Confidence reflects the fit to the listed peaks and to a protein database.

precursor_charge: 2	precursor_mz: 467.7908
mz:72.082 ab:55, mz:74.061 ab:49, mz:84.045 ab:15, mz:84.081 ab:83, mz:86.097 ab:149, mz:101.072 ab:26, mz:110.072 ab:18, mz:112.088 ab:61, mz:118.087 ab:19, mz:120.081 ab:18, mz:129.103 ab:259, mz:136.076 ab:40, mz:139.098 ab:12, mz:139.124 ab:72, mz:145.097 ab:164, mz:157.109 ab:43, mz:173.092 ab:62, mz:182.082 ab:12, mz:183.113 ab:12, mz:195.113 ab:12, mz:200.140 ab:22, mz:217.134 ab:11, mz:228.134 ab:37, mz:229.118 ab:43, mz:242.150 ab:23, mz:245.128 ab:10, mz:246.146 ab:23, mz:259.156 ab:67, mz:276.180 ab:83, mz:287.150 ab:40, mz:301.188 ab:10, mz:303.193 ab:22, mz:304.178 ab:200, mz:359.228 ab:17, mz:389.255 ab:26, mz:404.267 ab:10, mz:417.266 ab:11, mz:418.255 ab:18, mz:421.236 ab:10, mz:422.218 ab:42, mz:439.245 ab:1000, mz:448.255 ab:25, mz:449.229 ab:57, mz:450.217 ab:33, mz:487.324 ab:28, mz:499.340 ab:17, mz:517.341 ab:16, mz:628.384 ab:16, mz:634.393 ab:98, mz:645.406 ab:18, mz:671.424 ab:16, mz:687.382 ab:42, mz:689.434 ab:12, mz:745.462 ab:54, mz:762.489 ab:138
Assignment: TAKFKIQV
Reliability: 0.99
PTMs: none
Residues the ladder does not order: none
Fragment matches: y1 = 118.087, y2 = 246.146, y3 = 359.228, y4 = 487.324, y5 = 634.393, y6 = 762.489, y7^2+ = 417.266, b2 = 173.092, b3 = 301.188, b4 = 448.255, b6 = 689.434, y2-H2O = 228.134, y2-NH3 = 229.118, y6-NH3 = 745.462, b6-H2O = 671.424, a1 = 74.061, a2 = 145.097, int(FKI) = 389.255, int(KFK) = 404.267, immonium V = 72.082, immonium Q-NH3 = 84.045, immonium K-NH3 = 84.081, immonium L/I = 86.097, immonium Q = 101.072, immonium F = 120.081

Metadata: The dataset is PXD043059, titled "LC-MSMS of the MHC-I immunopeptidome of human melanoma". The sample is from Homo sapiens. Experimental condition: extract: MHC class I immunoprecipitated peptides. No protease step here; the peptides were measured undigested. The peptides were measured on orbitrap.